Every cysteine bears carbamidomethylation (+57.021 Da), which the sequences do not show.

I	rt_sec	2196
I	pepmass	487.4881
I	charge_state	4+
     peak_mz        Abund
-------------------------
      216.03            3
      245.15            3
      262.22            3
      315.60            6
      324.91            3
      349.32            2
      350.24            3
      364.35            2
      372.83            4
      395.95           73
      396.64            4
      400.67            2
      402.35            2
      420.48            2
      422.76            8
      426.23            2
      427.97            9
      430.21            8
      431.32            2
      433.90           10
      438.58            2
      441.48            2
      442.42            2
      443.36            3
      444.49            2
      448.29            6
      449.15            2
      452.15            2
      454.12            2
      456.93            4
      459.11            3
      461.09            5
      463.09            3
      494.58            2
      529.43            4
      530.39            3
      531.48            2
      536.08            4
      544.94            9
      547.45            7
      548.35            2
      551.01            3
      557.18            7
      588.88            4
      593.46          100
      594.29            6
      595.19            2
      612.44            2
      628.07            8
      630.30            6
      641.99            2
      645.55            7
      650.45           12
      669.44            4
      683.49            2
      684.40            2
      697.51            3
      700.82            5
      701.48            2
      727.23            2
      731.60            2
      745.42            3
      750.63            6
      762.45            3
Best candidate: FNSVVTNPQGHYNPSTGK, 0.99
Molecular formula: C85H127N25O28; Calculated monoisotopic mass: 1945.9282 Da; Precursor error: -2.5 ppm; Share of listed intensity explained: 54%; Precursor neutral mass: 1945.923 Da; Order taken from the database: F1-N2, S3-V4, V5-T6, Q9-K18
Fragment ions: y_10++ at 544.94; y_11++ at 593.46; y_11+++ at 395.95; y_12++ at 650.45; y_12+++ at 433.90; b_2 at 262.22; b_4 at 448.29; b_7 at 762.45; y_12-H2O+++ at 427.97; b_4 iso1 at 449.15

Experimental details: Species listed for the study: Mus musculus and Rattus norvegicus. The proteins underwent trypsin digestion. Precursors were fragmented using CID. The fragment scans are low resolution (about ±0.5 m/z).